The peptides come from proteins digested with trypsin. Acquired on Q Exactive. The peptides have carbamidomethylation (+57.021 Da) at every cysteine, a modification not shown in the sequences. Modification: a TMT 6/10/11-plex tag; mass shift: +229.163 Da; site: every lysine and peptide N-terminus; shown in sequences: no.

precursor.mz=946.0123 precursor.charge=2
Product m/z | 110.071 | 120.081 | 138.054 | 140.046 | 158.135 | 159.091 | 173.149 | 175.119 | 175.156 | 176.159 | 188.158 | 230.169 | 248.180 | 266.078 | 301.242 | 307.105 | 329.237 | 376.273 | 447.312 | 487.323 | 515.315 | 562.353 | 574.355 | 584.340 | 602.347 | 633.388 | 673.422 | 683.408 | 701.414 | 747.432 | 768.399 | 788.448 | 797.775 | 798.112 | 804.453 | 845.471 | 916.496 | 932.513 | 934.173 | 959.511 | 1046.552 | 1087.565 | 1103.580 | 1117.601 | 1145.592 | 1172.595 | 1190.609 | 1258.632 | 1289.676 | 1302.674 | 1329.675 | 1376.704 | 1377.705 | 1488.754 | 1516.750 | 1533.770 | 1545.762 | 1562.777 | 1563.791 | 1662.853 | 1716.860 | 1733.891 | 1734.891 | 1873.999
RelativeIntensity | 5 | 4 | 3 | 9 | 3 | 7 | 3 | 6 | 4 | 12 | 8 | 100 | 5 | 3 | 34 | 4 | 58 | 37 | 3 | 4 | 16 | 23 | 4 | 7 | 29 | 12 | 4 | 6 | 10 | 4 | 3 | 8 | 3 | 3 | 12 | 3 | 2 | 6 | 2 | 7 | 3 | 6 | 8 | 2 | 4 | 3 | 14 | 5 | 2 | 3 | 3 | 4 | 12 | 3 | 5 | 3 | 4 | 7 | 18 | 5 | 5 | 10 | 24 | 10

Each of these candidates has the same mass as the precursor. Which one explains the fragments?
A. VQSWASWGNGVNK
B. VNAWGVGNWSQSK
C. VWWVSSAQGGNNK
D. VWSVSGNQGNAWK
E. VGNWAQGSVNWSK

Which one? D, VWSVSGNQGNAWK. In terms of matched b and y ions, the counts are 3 for A, 4 for B, 6 for C, 22 for D and 3 for E.

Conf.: 0.99
Assignments: imm W (159.091), intact tag (230.169), a_1 (301.242), b_1 (329.237), y_1 (376.273), a_2 (487.323), b_2 (515.315), y_2 (562.353), a_3 (574.355), b_3-H2O (584.340), b_3 (602.347), y_3 (633.388), a_4 (673.422), b_4-H2O (683.408), b_4 (701.414), y_4 (747.432), b_5 (788.448), y_5 (804.453), b_6 (845.471), y_6 (932.513), b_7 (959.511), y_7 (1046.552), b_8 (1087.565), y_8 (1103.580), y_9-H2O (1172.595), y_9 (1190.609), b_10 (1258.632), y_10 (1289.676), b_11 (1329.675), y_11 (1376.704), y_12-NH3 (1545.762), y_12 (1562.777)